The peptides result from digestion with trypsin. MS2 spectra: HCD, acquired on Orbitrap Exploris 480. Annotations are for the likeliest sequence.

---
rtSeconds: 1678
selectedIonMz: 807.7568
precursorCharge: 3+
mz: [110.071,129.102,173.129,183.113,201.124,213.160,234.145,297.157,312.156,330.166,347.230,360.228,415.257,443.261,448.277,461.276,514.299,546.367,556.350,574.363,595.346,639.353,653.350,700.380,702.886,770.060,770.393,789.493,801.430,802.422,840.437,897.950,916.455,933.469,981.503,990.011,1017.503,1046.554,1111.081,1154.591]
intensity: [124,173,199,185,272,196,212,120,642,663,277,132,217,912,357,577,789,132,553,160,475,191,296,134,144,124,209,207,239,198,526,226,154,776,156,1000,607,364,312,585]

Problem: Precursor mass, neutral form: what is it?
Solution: 2420.249 Da = 3 × (m/z − 1.00728).

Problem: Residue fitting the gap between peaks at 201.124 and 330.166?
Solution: Observed 129.042, residue mass 129.043, matched to glutamate (E).

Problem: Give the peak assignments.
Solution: 514.299 y5, 700.380 y6 +W, 801.430 y7 +T, 916.455 y8 +D, 1017.503 y9 +T, 840.437 y15++, 897.950 y16++ +D, 933.469 y17++ +A, 990.011 y18++ +I, 1046.554 y19++ +I, 1111.081 y20++ +E, 1154.591 y21++ +S, 770.060 y21+++, 201.124 b2 +IS, 330.166 b3 +E, 653.350 b12++, 702.886 b13++ +V, 129.102 y1-H2O, 981.503 y18-NH3++, 183.113 b2-H2O, 312.156 b3-H2O, 173.129 a2, 297.157 internal-PAQ, 110.071 immonium H, 770.393 y21+++ isotope

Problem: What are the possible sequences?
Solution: ISEIIADVRGNHVTDTWPAQAK
Confidence in the match: 98%
Also possible: none found